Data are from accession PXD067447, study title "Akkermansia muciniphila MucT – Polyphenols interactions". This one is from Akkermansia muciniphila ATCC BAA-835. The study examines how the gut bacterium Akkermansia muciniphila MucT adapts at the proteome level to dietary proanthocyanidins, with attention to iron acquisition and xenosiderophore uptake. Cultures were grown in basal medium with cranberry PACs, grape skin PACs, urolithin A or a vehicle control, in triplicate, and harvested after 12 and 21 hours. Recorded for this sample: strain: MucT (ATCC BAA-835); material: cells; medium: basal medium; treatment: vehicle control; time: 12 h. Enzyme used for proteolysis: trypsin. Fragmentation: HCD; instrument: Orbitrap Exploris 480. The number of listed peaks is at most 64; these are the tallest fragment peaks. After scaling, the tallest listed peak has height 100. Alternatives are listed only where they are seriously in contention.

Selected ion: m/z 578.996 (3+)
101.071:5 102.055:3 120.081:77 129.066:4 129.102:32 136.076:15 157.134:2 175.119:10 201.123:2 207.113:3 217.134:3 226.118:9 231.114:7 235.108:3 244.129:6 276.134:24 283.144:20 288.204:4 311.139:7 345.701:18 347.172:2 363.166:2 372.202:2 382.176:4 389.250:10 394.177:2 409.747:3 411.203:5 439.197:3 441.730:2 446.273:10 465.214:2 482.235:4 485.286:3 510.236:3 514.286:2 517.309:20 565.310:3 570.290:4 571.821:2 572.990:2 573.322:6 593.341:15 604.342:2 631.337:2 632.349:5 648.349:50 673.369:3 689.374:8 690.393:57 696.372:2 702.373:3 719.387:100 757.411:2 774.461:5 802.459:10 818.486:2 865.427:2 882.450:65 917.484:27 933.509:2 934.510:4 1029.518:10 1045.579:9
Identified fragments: immonium F = 120.081 | y1 = 175.119 | y2 = 288.204 | y6^2 = 345.701 | b3 = 372.202 | y3 = 389.250 | y7^2 = 409.747 | y4 = 446.273 | b4 = 485.286 | b9-H2O^2 = 514.286 | b10^2 = 571.821 | parent-H2O^3 = 572.990 | parent-NH3^3 = 573.322 | y5 = 593.341 | b5 = 632.349 | y6-NH3 = 673.369 | b6 = 689.374 | y6 = 690.393 | a7 = 774.461 | b7 = 802.459 | y7 = 818.486 | b8 = 917.484 | y8 = 933.509 | b9 = 1045.579
Putative peptide: TNRLFGLDKPFGTIR (prob. 0.99)
PTMs: none
Formula: C79H127N23O21
Bonds covered: 12 of 14
From protein: Type I restriction enzyme endonuclease subunit (Amuc_1913, B2UNL0)
Location: 707-721
Observed mass: 1733.966 Da
Order taken from the database: T1-R3
Likely interfering peptide: GAFYAMQTLR (2+, m/z 579.29): b2 = 129.066 | b3 = 276.134 | b4 = 439.197 | b5 = 510.236 | y4 = 517.309 | y5 = 648.349 | y6 = 719.387 | y7 = 882.450 | y8 = 1029.518